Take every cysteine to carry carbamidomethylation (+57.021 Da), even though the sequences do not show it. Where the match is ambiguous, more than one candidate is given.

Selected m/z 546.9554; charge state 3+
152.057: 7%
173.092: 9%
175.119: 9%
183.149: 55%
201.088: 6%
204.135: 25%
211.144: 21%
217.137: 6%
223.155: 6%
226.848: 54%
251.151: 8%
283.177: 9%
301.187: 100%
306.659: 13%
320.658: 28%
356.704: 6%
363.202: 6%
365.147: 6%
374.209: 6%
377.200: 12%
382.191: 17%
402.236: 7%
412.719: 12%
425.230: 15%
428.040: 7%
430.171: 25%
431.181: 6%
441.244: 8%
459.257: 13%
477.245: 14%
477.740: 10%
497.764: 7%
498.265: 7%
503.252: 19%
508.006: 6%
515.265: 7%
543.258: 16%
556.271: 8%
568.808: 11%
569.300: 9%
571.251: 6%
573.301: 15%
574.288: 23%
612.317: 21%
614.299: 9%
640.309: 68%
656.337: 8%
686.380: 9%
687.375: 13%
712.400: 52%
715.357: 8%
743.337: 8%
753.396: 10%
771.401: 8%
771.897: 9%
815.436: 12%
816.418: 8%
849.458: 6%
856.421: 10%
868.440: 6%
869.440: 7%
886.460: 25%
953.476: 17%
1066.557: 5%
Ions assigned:
  204.14 y2
  301.19 y3
  402.24 y4
  459.26 y5
  573.30 y6
  686.38 y7
  815.44 y8
  886.46 y9
  568.81 y11²⁺
  771.40 y14²⁺
  211.14 b2
  374.21 b3
  503.25 b4
  640.31 b5
  320.66 b5²⁺
  753.40 b6
  377.20 b6²⁺
  412.72 b7²⁺
  953.48 b8
  477.25 b8²⁺
  1066.56 b9
  283.18 y3-H2O
  441.24 y5-H2O
  556.27 y6-NH3
  869.44 y9-NH3
  183.15 a2
  612.32 a5
  173.09 internal AE-CO
  201.09 internal AE
  223.16 internal HI-CO
  251.15 internal HI
  430.17 internal YEH
  543.26 internal LYEH
  771.90 y14²⁺ M+1
Likeliest peptide: PLYEHIAELNGTPGK
ID confidence: 0.99
Alternative assignments: n/a
PTMs: none; Precursor mass error: +1.9 ppm; Share of listed intensity explained: 64%; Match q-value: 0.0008; Taxon: Escherichia coli

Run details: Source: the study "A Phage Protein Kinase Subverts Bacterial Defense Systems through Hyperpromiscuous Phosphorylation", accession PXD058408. Biological source: Escherichia coli. Sample details: material: cells. Enzyme: trypsin. Spectra were acquired by HCD fragmentation.